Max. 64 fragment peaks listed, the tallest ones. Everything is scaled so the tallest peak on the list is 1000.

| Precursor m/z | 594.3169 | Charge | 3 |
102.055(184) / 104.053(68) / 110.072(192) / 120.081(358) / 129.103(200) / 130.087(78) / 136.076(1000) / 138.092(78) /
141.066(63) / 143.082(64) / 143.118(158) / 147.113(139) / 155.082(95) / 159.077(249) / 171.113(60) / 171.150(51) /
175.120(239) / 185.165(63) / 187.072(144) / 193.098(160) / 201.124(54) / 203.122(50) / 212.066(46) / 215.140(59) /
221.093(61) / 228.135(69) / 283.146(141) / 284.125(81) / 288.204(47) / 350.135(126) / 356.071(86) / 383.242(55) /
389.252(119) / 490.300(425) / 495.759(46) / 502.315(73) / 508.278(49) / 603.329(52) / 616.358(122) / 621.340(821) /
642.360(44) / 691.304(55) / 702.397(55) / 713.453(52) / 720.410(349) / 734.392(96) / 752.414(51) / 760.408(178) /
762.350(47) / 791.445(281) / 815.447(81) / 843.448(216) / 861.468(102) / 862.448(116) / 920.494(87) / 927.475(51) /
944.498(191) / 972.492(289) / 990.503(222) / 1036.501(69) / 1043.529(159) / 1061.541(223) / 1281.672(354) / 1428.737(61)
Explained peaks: 102.06 = Imm-E, 104.05 = Imm-M, 120.08 = Imm-F, 141.07 = internal GT-H2O, 143.12 = internal AV-CO, 159.08 = internal GT, 171.11 = internal AV, 175.12 = y_1, 215.14 = internal TI, 288.20 = y_2, 389.25 = y_3, 490.30 = y_4, 495.76 = b_9++, 502.32 = b_4, 603.33 = y_5-H2O, 616.36 = b_5, 621.34 = y_5, 702.40 = y_6-H2O, 720.41 = y_6, 760.41 = b_7, 791.45 = y_7, 843.45 = b_8-H2O, 861.47 = b_8, 920.49 = y_8, 972.49 = b_9-H2O, 990.50 = b_9, 1043.53 = b_10-H2O, 1061.54 = b_10
Plausible peptides: {"VRFVNSGTEAVMTTIR": 0.99}
Mods: none
Elemental formula: C76H129N23O24S
Calculated monoisotopic mass: 1779.9302 Da
Error: -0.7 ppm
Matched intensity: 55%
Organism: Bacillus subtilis
Neutral mass: 1779.929 Da

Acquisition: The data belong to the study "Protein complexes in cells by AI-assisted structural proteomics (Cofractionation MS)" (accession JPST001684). The sample analysed here came from Bacillus subtilis subsp. subtilis str. 168. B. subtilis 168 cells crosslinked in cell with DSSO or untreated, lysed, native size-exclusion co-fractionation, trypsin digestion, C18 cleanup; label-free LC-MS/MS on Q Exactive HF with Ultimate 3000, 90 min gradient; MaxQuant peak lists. Sample conditions: strain: 168. The peptides come from proteins digested with trypsin.